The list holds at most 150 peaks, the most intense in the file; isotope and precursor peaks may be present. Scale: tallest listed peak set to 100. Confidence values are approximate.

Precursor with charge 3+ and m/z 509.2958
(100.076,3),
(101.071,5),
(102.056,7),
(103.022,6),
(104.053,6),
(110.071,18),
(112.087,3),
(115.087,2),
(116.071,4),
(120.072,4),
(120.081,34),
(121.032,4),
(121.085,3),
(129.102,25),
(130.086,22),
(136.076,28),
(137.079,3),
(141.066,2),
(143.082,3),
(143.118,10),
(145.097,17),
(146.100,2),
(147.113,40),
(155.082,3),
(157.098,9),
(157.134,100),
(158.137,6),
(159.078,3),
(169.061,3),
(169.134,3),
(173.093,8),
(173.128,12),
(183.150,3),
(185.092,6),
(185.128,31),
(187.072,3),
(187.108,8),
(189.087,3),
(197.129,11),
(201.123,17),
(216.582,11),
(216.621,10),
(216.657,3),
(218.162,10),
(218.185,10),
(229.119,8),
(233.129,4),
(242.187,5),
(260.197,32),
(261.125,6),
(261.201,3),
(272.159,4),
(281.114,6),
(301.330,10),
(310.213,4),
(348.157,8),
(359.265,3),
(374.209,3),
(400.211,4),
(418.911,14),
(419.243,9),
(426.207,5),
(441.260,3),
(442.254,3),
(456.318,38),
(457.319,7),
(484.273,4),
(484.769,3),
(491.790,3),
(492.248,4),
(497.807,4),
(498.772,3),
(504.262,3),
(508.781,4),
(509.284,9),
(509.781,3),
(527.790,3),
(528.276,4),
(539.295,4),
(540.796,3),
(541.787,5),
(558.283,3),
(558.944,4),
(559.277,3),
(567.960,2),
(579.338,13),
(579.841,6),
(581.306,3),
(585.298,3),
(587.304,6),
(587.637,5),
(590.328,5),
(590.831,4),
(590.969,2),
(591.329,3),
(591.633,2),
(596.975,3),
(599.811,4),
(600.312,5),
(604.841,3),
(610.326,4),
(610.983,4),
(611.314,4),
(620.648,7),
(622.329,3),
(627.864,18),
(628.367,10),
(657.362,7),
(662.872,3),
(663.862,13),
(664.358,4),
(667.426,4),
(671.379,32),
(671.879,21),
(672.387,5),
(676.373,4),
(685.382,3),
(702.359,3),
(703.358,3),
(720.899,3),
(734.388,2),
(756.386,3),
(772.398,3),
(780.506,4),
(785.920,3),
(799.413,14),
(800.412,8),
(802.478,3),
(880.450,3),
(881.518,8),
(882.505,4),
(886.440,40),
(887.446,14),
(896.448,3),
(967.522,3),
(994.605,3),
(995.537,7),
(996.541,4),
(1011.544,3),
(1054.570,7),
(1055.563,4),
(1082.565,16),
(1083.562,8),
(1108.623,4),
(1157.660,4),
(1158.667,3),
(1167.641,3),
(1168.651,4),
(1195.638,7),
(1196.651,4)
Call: AISPYLPRGDPVLK [very strong, 99%]
Mods: none
Formula: C71H116N18O19
Monoisotopic mass: 1524.8664 Da
Cleavages seen: 9 of 13
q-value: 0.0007
From protein: Vacuolar protein sorting-associated protein 41 homolog (Vps41, Q5KU39)
Position in protein: 443-456
Species: Mus musculus
Assigned peaks:
- 112.09: R-NH3 immonium
- 129.10: y1-H2O
- 130.09: y1-NH3
- 136.08: Y immonium
- 137.08: Y immonium iso1
- 147.11: y1
- 157.13: a2
- 158.14: a2 iso1
- 185.13: b2
- 242.19: y2-H2O
- 260.20: y2
- 261.20: y2 iso1
- 272.16: b3
- 310.21: internal-PVL
- 348.16: internal-SPY
- 359.27: y3
- 374.21: internal-PYL
- 418.91: y11+++
- 419.24: y11+++ iso1
- 426.21: internal-PRGD
- 441.26: y8++
- 456.32: y4
- 457.32: y4 iso1
- 497.81: y9++
- 579.34: y10++
- 579.84: y10++ iso1
- 622.33: internal-PRGDPV
- 627.86: y11++
- 628.37: y11++ iso1
- 662.87: y12-NH3++
- 671.38: y12++
- 671.88: y12++ iso1
- 672.39: y12++ iso2
- 881.52: y8
- 994.61: y9
- 1157.66: y10
- 1158.67: y10 iso1

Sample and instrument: Sample: Mus musculus. Recorded for this sample: strain: C57BL/10J; extract: SDS lysate, MED FASP LysC and trypsin digest. enzyme=trypsin. Spectra were acquired by HCD fragmentation; the instrument was Q Exactive HF.